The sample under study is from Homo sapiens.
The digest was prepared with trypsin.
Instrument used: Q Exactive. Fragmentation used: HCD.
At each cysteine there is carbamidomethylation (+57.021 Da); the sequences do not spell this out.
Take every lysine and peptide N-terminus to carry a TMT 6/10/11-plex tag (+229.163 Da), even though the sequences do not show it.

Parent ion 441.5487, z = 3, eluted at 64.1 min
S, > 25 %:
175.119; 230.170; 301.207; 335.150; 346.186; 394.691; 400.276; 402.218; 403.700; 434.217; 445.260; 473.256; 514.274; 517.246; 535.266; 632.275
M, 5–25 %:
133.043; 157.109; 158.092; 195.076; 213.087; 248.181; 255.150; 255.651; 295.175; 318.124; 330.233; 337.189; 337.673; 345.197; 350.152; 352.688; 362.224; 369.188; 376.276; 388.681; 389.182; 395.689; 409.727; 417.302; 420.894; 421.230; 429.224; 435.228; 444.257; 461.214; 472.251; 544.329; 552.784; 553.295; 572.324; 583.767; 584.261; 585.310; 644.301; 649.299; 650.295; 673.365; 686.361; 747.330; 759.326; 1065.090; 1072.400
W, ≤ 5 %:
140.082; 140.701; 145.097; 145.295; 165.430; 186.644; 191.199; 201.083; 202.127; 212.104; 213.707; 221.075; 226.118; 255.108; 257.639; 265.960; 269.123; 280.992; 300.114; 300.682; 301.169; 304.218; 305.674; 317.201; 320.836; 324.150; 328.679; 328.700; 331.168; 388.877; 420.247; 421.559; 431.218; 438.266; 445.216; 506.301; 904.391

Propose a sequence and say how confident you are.
GDDDRTVCR
Conf.: 0.99

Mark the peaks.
{"imm(C(cam))": 133.043, "y1-H2O": 157.109, "y1-NH3": 158.092, "y1": 175.119, "whole tag": 230.170, "y2-NH3": 318.124, "y2": 335.150, "y5-NH3²⁺": 337.673, "y5²⁺": 346.186, "b5²⁺": 394.691, "b2": 402.218, "y6²⁺": 403.700, "y3": 434.217, "b6²⁺": 445.216, "y7²⁺": 461.214, "int DRTV": 472.251, "b3": 517.246, "y4": 535.266, "b4": 632.275, "y7-NH3": 904.391}